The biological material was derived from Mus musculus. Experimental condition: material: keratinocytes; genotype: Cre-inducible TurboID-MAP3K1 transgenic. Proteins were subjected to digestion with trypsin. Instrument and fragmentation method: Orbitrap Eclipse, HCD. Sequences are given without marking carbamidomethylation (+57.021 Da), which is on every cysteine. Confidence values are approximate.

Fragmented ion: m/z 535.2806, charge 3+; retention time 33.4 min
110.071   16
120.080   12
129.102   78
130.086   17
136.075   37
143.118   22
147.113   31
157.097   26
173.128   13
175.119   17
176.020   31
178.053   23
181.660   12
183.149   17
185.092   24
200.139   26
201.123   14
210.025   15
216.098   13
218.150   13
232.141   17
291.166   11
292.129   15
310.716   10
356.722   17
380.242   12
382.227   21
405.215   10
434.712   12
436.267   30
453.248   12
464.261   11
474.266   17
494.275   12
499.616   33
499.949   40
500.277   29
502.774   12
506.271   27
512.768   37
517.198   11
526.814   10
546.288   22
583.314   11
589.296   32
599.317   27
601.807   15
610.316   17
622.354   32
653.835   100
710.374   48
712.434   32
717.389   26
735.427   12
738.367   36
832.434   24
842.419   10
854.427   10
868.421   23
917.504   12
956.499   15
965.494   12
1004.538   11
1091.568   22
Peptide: SPLSQSSSLKDLEGR (firm)
Modifications: none; Formula: C66H114N20O26; Precursor error: -0.8 ppm; Bond coverage: 12 of 14; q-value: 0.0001; Taxon: Mus musculus; Neutral mass: 1602.820 Da; Order taken from the database: S8-L9, L12-E13
Peak annotations: {"y1": 175.119, "y2": 232.141, "y4": 474.266, "y5": 589.296, "y6": 717.389, "y8": 917.504, "y9": 1004.538, "y9^2+": 502.774, "y10": 1091.568, "y10^2+": 546.288, "y11^2+": 610.316, "y12^2+": 653.835, "y13^2+": 710.374, "y14^3+": 506.271, "b2": 185.092, "y11-NH3^2+": 601.807, "a2": 157.097}